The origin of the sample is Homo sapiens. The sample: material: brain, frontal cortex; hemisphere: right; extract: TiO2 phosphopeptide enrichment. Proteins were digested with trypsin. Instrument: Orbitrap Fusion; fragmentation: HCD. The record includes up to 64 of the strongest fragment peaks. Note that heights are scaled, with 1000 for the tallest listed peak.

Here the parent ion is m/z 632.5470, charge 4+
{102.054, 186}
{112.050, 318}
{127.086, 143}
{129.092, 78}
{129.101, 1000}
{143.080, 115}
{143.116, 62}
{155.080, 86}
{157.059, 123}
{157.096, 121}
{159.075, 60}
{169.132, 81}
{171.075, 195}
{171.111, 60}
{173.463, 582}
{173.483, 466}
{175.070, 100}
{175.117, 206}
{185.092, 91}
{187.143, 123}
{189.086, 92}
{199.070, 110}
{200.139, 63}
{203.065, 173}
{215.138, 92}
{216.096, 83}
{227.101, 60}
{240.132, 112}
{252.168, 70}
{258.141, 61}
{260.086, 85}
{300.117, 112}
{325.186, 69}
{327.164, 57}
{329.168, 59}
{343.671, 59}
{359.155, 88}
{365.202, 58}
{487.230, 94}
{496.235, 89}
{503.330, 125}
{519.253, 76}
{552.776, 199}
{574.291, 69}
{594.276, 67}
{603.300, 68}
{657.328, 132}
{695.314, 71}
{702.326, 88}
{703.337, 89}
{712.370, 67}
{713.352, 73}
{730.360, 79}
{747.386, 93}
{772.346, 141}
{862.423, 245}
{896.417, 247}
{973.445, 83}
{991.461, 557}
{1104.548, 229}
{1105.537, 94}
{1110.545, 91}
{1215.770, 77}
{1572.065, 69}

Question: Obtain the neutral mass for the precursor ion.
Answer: It comes to 2526.159 Da, via (m/z − 1.00728) × 4.

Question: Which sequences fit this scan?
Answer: {"SDGVKESSESTNTTIEDEDTKVR": "99%"}

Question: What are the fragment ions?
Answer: [(102.054, "E immonium"), (175.070, "a2"), (175.117, "y1"), (203.065, "b2"), (252.168, "y4++"), (260.086, "b3"), (359.155, "b4"), (365.202, "y6-H2O++"), (487.230, "y8-H2O++"), (496.235, "y8++"), (503.330, "y4"), (552.776, "y9++"), (603.300, "y10++"), (702.326, "y12-NH3++"), (730.360, "y6-NH3"), (747.386, "y6"), (772.346, "b8-H2O"), (862.423, "y7"), (973.445, "y8-H2O"), (991.461, "y8"), (1104.548, "y9")]

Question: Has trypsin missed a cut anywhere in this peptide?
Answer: Count: 2. Location: after K5 and K21.

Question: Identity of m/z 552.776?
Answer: The signal at m/z 552.776 is annotated y9++: the last 9 residues (IEDEDTKVR), charge 2+.

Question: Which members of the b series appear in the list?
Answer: b2, b3 and b4.

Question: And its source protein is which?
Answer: Calcium/calmodulin-dependent protein kinase type II subunit alpha (CAMK2A, Q9UQM7), residues 324 to 346.